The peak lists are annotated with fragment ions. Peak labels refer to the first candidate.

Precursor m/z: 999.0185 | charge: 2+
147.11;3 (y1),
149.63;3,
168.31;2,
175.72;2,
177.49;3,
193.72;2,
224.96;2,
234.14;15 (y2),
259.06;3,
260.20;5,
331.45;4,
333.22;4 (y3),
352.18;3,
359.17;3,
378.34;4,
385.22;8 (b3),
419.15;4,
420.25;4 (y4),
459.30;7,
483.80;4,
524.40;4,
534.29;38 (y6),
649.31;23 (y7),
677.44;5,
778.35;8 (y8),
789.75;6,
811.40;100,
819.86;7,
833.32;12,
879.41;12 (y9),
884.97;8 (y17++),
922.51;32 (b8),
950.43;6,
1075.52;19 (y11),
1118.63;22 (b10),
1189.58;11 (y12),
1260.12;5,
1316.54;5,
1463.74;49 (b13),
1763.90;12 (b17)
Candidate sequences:
1. VERPQVVNPVTEN[Deamidated]GGSVSK (high)
PTMs: deamidation on N13
Chemical formula: C84H141N25O31
Calculated mass: 1996.0225 Da
Mass error: -0.0 ppm
Bond coverage: 12 of 18
Protein match: Protein CLMP1 (CLMP1, O48802)
Order not fixed by the main ion series: V1-E2, P4-V7, P9-V10

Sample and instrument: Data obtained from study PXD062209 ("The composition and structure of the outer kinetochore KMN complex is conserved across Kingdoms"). In terms of species, the sample is from Arabidopsis thaliana. Sample conditions: material: cell suspension culture; extract: GSrhino affinity purification, on-bead digest. The proteins underwent trypsin digestion. MS used: Q Exactive.